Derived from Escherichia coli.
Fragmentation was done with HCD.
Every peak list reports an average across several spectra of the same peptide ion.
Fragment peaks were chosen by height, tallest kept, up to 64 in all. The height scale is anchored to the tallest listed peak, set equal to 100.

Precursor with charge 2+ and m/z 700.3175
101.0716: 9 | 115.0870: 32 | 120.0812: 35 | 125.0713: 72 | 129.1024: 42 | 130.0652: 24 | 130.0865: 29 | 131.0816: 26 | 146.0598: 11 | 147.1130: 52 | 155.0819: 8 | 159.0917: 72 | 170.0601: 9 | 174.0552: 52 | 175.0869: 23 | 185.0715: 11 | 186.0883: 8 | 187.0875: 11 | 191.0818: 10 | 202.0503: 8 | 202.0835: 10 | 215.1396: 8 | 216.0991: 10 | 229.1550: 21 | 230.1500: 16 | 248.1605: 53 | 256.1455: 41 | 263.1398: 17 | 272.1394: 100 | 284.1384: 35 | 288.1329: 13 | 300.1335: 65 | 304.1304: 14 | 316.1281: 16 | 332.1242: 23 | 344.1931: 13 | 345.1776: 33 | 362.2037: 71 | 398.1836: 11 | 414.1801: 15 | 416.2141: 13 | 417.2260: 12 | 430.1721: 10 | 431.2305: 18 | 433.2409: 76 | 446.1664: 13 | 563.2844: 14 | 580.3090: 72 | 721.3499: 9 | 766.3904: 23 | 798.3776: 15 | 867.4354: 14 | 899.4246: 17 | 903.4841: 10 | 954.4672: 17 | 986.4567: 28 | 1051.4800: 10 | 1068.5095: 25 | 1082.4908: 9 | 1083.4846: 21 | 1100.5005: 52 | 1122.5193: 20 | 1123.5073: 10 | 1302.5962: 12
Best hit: PW[+47.9847]NSTWFANTK (firm, 99%)
Mods: trioxidation on W2
Elemental formula: C64H86N16O20
Monoisotopic mass: 1398.6204 Da
Cleavages seen: 9 of 10
Stretches of unproven order: P1-W2
Fragment ions: [(120.0812, "imm F"), (129.1024, "y1-H2O"), (130.0865, "y1-NH3"), (147.1130, "y1"), (159.0917, "imm W"), (186.0883, "int AN"), (202.0835, "int NS"), (216.0991, "int NT"), (230.1500, "y2-H2O"), (248.1605, "y2"), (288.1329, "int TW"), (304.1304, "a2"), (332.1242, "b2"), (344.1931, "y3-H2O"), (345.1776, "y3-NH3"), (362.2037, "y3"), (416.2141, "y4-NH3"), (433.2409, "y4"), (446.1664, "b3"), (563.2844, "y5-NH3"), (580.3090, "y5"), (766.3904, "y6"), (867.4354, "y7"), (954.4672, "y8"), (1051.4800, "y9-NH3"), (1068.5095, "y9")]